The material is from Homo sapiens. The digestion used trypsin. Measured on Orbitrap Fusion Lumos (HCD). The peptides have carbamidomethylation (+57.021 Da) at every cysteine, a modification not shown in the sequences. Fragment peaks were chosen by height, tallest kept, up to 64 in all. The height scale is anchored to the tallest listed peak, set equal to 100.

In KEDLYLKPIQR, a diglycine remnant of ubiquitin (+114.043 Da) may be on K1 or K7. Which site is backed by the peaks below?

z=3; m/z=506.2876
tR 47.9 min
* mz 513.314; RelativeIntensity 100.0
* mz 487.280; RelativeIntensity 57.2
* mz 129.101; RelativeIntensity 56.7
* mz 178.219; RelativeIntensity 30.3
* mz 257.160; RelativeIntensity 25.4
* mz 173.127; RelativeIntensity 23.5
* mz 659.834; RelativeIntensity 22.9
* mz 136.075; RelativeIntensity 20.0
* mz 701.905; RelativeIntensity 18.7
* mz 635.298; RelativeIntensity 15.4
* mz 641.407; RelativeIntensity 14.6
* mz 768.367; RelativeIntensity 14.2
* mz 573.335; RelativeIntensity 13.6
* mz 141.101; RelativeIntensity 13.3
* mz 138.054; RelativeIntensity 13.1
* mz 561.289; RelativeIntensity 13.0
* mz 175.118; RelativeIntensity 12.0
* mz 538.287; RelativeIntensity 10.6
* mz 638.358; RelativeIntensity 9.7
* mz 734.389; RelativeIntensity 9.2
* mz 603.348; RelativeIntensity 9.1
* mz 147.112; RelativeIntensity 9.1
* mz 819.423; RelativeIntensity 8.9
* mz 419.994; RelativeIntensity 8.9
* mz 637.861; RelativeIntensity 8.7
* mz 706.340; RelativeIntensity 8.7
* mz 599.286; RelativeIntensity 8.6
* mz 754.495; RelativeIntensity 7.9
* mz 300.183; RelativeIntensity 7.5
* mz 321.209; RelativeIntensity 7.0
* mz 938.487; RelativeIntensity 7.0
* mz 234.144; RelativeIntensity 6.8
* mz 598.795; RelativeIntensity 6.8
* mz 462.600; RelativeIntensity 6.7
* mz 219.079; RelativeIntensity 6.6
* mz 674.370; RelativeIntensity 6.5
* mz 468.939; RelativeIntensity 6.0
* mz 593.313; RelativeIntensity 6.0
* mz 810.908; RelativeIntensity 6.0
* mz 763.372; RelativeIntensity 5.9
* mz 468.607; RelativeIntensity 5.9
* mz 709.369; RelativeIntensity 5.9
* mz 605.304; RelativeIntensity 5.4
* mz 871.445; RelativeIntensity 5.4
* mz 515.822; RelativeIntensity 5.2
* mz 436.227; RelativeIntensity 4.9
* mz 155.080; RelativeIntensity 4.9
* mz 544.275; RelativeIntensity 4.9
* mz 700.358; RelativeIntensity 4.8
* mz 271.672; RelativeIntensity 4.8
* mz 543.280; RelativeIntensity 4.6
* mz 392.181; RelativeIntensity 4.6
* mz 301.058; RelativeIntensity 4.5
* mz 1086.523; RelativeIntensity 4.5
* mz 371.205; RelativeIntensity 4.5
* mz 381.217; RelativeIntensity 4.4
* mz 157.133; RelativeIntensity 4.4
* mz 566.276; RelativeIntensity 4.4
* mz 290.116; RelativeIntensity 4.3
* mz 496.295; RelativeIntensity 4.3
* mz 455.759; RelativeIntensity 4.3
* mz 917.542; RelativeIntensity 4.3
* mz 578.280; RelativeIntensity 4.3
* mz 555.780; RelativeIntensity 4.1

Localized to K1: K[GG]EDLYLKPIQR. The fragment evidence, y9++ at 573.335, y10++ at 637.861 and y5 at 641.407, agrees with K1 but not with K7.

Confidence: secure, 99%
Marked peaks:
mz,ion
136.075,imm(Y)
175.118,y1
257.160,y4++
321.209,y5++
392.181,internal DLY
496.295,y4-NH3
513.314,y4
515.822,y8++
573.335,y9++
637.861,y10++
638.358,y10++ iso1
641.407,y5
754.495,y6
763.372,b5
917.542,y7